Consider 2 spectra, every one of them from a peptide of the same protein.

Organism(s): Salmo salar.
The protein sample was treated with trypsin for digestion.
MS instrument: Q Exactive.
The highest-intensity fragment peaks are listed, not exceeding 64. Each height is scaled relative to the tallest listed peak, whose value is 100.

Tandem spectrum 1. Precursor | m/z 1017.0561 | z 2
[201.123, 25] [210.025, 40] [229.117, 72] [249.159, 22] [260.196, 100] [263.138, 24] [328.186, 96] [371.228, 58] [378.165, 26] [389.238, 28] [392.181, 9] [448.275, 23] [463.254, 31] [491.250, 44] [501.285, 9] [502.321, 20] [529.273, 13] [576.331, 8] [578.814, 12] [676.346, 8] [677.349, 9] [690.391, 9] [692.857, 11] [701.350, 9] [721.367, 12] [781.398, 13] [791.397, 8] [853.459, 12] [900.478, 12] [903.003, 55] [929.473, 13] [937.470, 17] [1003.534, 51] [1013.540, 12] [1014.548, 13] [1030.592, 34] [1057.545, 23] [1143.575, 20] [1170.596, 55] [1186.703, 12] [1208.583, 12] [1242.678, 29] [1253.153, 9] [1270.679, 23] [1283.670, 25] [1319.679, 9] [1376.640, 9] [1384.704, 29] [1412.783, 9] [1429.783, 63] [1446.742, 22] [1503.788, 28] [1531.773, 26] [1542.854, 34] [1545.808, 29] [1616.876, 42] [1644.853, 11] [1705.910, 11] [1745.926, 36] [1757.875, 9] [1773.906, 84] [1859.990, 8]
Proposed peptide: IDVYINERPGINFLEIK
ID confidence: 0.99
Fragment matches: {"y_2": 260.20, "y_3": 389.24, "y_4": 502.32, "y_9": 1030.59, "y_10": 1186.70, "y_12": 1429.78, "y_13": 1542.85, "y_14": 1705.91, "y_14^2": 853.46, "y_15^2": 903.00, "b_2": 229.12, "b_3": 328.19, "b_4": 491.25, "b_8": 1003.53, "b_11": 1270.68, "b_12": 1384.70, "b_12^2": 692.86, "b_13": 1531.77, "b_14": 1644.85, "b_15": 1773.91, "y_3-H2O": 371.23, "b_6-NH3": 701.35, "a_2": 201.12, "a_4": 463.25, "a_11": 1242.68, "a_13": 1503.79, "a_14": 1616.88, "VY internal": 263.14, "DVY internal": 378.17, "PGINF internal": 529.27}

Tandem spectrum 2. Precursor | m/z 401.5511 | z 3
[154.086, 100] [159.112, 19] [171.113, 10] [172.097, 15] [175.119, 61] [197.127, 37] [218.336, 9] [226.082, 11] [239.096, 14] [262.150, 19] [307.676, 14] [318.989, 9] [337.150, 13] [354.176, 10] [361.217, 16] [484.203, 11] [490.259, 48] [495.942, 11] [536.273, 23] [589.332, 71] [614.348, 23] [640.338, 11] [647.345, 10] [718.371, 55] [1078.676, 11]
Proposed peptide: IQDKEVEVSR
ID confidence: 0.99
Fragment matches: {"y_1": 175.12, "y_2": 262.15, "y_3": 361.22, "y_4": 490.26, "y_5": 589.33, "y_6": 718.37, "y_9-H2O^2": 536.27}

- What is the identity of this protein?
  Inter-alpha-trypsin inhibitor heavy chain H3 isoform X1 (LOC106583443, A0A1S3P657).

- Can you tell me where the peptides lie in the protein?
  IDVYINERPGINFLEIK (171-187), IQDKEVEVSR (883-892).

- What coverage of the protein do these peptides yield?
  27 of 929 residues covered (3%).